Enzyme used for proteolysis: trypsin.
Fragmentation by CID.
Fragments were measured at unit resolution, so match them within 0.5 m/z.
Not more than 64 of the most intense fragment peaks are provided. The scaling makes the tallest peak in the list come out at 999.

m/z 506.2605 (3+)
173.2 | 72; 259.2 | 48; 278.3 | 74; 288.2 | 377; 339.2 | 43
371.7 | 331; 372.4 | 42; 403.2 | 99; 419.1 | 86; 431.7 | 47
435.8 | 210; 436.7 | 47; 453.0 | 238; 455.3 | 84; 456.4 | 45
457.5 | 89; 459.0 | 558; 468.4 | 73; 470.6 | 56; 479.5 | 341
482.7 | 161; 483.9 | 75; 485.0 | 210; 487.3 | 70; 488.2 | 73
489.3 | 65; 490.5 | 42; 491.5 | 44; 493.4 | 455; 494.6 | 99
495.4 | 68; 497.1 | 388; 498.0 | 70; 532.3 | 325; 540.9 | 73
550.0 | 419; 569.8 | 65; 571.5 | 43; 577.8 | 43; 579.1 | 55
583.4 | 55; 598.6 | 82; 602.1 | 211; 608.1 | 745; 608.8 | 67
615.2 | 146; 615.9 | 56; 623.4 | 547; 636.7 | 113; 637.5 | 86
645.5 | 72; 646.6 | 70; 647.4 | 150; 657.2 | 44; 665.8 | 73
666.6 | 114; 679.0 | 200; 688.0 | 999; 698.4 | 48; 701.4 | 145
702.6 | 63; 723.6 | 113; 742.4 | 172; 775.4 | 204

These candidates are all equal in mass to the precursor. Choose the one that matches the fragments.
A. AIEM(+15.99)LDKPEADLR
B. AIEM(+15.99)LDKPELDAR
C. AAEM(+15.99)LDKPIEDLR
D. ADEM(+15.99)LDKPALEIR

It's C: AAEM(+15.99)LDKPIEDLR. Matches among the b and y ions: 7 for A, 6 for B, 17 for C and 7 for D.

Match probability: 0.99
Peak labels: 288.2 y2, 371.7 y6^2, 403.2 y3, 419.1 b4, 435.8 y7^2, 459.0 y11^3, 482.7 y12^3, 493.4 y8^2 or b9^2, 532.3 y4 or b5, 550.0 y9^2, 615.2 b11^2, 623.4 y10^2, 645.5 y5, 647.4 b6, 679.0 y11-H2O^2, 688.0 y11^2, 723.6 y12^2, 742.4 y6, 775.4 b7